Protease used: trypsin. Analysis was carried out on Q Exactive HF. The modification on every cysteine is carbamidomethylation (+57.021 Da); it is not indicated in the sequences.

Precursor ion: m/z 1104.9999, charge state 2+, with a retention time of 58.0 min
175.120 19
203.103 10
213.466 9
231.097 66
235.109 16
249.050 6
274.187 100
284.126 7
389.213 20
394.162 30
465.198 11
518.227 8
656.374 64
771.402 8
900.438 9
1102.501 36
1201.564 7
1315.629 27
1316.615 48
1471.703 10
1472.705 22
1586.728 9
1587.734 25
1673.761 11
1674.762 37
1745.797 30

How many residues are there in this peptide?
It has 21 residues.

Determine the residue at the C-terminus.
That is arginine (R).

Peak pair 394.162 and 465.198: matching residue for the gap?
They sit 71.036 apart, and that matches alanine (A) (residue mass 71.037).

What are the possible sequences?
TEYAASDGVNVSDEDGPIDVR
Match confidence: very strong, 99%

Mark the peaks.
y1 (175.12), y2 (274.19), y3 (389.21), y6 (656.37), y7 (771.40), y8 (900.44), y10 (1102.50), y11 (1201.56), y12 (1315.63), y14 (1471.70), y15 (1586.73), y16 (1673.76), b2 (231.10), b3 (394.16), b4 (465.20), b5-H2O (518.23), a2 (203.10), int. YA (235.11)